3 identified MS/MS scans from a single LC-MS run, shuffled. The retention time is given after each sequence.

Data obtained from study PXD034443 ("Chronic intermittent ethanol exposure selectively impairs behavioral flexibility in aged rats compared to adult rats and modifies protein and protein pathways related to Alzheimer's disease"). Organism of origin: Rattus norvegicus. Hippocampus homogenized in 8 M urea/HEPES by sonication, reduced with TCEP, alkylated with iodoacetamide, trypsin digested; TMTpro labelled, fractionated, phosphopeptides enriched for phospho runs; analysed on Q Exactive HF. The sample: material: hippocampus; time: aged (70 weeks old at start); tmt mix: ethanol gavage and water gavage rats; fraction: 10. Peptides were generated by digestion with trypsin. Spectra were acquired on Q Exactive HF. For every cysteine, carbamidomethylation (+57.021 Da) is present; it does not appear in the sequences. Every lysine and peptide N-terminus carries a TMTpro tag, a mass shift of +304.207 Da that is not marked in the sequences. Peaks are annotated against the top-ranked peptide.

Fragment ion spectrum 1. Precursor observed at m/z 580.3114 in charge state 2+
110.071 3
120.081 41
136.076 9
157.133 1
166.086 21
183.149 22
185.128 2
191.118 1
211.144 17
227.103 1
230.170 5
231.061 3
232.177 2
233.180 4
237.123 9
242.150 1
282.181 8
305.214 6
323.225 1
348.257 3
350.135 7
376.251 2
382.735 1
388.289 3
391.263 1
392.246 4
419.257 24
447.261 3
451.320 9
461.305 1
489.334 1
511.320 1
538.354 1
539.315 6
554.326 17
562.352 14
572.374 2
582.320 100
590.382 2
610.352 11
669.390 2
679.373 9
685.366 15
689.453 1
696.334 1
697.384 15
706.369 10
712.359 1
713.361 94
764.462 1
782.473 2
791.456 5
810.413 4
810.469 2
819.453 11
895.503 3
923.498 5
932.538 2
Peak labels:
- y_1, 166.086
- y_2, 237.123
- y_4, 447.261
- b_1, 419.257
- b_2, 582.320
- b_3, 713.361
- b_4, 810.413
- b_5, 923.498
- b_3-NH3, 696.334
- a_1, 391.263
- a_2, 554.326
- a_3, 685.366
- a_5, 895.503
- internal-LA-CO, 157.133
- internal-PL-CO, 183.149
- internal-LA, 185.128
- internal-PL, 211.144
- internal-PLA, 282.181
- imm. F, 120.081
- imm. Y, 136.076
- whole tag, 305.214
Best match: NYMPLAF - near certain, 98%
Elution time: 96.4 minutes

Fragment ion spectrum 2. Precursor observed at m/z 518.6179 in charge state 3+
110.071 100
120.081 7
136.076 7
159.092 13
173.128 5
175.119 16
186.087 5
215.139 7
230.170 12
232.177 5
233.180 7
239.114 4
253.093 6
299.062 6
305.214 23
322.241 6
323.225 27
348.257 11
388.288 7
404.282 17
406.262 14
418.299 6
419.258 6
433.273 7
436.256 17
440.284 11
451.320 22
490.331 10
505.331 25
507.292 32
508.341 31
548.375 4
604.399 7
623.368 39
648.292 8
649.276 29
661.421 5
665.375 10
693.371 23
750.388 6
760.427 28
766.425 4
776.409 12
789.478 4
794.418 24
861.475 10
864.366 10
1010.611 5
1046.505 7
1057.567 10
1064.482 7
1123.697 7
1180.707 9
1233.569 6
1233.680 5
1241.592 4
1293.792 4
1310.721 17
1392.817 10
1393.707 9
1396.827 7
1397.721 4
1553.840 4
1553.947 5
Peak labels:
- y_1, 451.320
- y_2, 508.341
- y_3, 623.368
- y_4, 760.427
- y_5, 861.475
- b_1, 436.256
- b_2, 507.292
- b_3, 693.371
- b_4, 794.418
- b_6, 1046.505
- y_2-H2O, 490.331
- b_4-H2O, 776.409
- a_3, 665.375
- a_4, 766.425
- parent, 1553.840
- internal-TH, 239.114
- internal-HD, 253.093
- imm. H, 110.071
- imm. W, 159.092
- whole tag, 305.214
Best match: MAWTHDGK - near certain, 99%
Elution time: 40.3 minutes

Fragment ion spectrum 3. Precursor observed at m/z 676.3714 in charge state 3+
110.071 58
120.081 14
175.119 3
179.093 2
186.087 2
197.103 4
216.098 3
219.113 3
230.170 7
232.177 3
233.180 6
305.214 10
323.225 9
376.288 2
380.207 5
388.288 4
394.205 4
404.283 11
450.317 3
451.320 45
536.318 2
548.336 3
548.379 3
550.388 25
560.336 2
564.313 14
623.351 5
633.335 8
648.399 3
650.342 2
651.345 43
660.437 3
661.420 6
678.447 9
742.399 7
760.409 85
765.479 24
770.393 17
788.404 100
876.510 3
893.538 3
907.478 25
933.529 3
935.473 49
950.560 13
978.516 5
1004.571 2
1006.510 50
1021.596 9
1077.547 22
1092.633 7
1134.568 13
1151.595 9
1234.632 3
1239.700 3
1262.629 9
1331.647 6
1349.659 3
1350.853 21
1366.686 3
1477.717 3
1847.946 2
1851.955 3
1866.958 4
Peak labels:
- y_1, 451.320
- y_2, 550.388
- y_3, 678.447
- y_4, 765.479
- y_5, 893.538
- y_6, 950.560
- y_7, 1021.596
- y_8, 1092.633
- y_9, 1239.700
- b_1, 404.283
- b_2, 564.313
- b_3, 651.345
- b_4, 788.404
- b_5, 935.473
- b_6, 1006.510
- b_7, 1077.547
- b_8, 1134.568
- b_9, 1262.629
- b_10, 1349.659
- b_11, 1477.717
- y_3-H2O, 660.437
- y_3-NH3, 661.420
- y_5-NH3, 876.510
- y_6-NH3, 933.529
- y_7-NH3, 1004.571
- b_3-H2O, 633.335
- b_4-H2O, 770.393
- b_10-H2O, 1331.647
- a_1, 376.288
- a_2, 536.318
- a_3, 623.351
- a_4, 760.409
- a_5, 907.478
- a_6, 978.516
- a_9, 1234.632
- internal-GQ, 186.087
- internal-QS, 216.098
- internal-FA, 219.113
- imm. H, 110.071
- imm. F, 120.081
- whole tag, 305.214
Best match: VCSHFAAGQSQVK - near certain, 99%
Elution time: 38.0 minutes